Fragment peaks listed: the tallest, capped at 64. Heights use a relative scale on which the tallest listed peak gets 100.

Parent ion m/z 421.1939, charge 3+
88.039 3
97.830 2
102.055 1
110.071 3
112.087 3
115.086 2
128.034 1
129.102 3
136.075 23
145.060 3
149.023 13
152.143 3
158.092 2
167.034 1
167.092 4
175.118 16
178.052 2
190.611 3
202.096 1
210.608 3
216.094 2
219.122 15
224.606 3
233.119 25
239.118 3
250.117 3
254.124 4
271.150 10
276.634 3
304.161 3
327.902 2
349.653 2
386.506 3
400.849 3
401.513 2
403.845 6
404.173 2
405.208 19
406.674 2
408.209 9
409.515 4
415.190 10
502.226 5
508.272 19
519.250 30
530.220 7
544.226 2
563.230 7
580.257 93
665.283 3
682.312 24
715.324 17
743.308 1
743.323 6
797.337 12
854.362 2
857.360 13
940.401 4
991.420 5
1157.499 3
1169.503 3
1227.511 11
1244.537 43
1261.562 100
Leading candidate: unknown
Observed mass: 1260.560 Da

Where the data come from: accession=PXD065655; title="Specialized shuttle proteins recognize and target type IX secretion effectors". Sampled organism(s): Flavobacterium johnsoniae. Conditions of this sample: strain: CJ1827 (streptomycin-resistant derivative of ATCC 17061); material: cell lysate; medium: Casitone Yeast Extract (CYE); extract: anti-GFP co-immunoprecipitation after DSSO cross-linking. Protease for the digest: trypsin. The mass spectrometer used for acquisition was Q Exactive Plus. These are deconvoluted peaks, so an ion of higher charge, the precursor included, can appear at its 1+ m/z.